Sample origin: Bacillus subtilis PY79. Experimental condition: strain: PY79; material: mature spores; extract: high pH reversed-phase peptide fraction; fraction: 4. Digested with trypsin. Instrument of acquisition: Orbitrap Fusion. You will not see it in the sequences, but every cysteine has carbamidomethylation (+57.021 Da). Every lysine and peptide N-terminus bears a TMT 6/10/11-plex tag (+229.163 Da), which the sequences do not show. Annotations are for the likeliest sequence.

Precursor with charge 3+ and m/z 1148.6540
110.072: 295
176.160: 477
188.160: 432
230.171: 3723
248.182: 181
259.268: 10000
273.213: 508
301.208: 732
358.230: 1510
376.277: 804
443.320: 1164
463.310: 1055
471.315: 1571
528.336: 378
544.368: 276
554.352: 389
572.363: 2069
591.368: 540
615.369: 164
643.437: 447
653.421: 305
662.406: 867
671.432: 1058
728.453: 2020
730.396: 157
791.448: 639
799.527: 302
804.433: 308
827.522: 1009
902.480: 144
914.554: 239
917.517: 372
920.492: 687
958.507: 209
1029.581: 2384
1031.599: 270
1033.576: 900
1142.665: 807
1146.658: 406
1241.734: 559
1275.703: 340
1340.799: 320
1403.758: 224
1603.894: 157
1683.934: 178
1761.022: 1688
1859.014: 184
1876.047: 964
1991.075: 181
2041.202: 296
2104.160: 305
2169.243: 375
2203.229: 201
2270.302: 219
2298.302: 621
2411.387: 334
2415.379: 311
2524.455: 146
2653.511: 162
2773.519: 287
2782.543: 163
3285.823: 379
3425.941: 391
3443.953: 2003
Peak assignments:
376.28  y1 +K
463.31  y2 +S
591.37  y3 +Q
662.41  y4 +A
791.45  y5 +E
920.49  y6 +E
1033.58  y7 +L
1146.66  y8 +I
1275.70  y9 +E
1403.76  y10 +Q
1761.02  y11 +K
1876.05  y12 +D
1991.08  y13 +D
2104.16  y14 +L
2203.23  y15 +V
2415.38  y17 +IV
2773.52  y21
301.21  b1 +A
358.23  b2 +G
471.32  b3 +I
572.36  b4 +T
671.43  b5 +V
728.45  b6 +G
827.52  b7 +V
914.55  b8 +S
1029.58  b9 +D
1142.67  b10 +I
1241.73  b11 +V
1340.80  b12 +V
1683.93  b15 +LDD
2041.20  b16 +K
2169.24  b17 +Q
2298.30  b18 +E
2411.39  b19 +I
2524.46  b20 +L
2653.51  b21 +E
2782.54  b22 +E
902.48  y6-H2O
1859.01  y12-NH3
554.35  b4-H2O
653.42  b5-H2O
273.21  a1
443.32  a3
544.37  a4
643.44  a5
799.53  a7
2270.30  a18
3443.95  p
615.37  internal KQE
730.40  internal DKQE
230.17  cleaved tag
Sequence: AGITVGVSDIVVLDDKQEILEEAQSK
How sure: confident, 99%
Modified residues: only the fixed ones
Molecular formula: C143[13C]12H262N33[15N]3O50
Calculated mass: 3442.9379 Da
Species: Bacillus subtilis
Order not shown by the fragments: none